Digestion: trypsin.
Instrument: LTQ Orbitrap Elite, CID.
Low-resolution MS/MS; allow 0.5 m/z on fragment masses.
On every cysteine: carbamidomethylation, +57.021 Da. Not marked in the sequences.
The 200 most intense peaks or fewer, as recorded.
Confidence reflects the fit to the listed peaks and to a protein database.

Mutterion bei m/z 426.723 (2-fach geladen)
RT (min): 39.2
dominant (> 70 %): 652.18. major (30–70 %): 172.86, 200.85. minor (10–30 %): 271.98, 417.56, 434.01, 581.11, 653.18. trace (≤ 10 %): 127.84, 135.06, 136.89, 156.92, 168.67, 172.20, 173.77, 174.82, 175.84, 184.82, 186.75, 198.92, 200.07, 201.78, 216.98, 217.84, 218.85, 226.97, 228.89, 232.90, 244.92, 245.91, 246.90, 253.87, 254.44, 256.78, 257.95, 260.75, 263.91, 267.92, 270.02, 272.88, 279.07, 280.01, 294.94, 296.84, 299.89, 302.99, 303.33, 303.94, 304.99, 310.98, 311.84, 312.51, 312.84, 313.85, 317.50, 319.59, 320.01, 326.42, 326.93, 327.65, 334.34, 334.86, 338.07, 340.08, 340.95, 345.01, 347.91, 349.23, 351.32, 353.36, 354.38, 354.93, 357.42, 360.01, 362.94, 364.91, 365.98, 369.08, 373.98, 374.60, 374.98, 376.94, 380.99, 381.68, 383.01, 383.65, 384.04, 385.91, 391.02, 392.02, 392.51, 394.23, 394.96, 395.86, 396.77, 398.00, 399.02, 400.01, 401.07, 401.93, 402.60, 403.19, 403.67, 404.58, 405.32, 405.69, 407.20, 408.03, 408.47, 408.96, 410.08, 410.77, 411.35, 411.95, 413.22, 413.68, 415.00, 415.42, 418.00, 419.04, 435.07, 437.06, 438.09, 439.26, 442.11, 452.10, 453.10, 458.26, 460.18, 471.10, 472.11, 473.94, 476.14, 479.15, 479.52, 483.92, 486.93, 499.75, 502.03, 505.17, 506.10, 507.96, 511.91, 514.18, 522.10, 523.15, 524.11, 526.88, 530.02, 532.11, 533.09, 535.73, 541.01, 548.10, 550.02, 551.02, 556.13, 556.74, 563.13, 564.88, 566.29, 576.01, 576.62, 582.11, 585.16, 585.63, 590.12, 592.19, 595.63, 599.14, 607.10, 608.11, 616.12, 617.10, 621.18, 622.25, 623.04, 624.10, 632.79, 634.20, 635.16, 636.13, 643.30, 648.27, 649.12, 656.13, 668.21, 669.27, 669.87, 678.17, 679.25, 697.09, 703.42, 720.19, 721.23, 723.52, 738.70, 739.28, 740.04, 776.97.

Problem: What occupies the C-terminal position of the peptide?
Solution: Arginine (R)

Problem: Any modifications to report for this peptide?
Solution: No, nothing to report.

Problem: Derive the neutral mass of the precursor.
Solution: 851.431 Da [(m/z − 1.00728) × 2].

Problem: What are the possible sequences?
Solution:
1. SLAFMQR - 99%

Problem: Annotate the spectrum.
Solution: 302.99 y2, 434.01 y3, 581.11 y4, 652.18 y5, 326.42 y5(2+), 383.01 y6(2+), 200.85 b2, 271.98 b3, 419.04 b4, 550.02 b5, 678.17 b6, 172.86 a2, 391.02 a4, 417.56 precursor-H2O(2+), 435.07 y3 13C, 551.02 b5 13C, 582.11 y4 13C, 653.18 y5 13C, 679.25 b6 13C

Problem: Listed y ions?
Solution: y2, y3, y4, y5 and y6.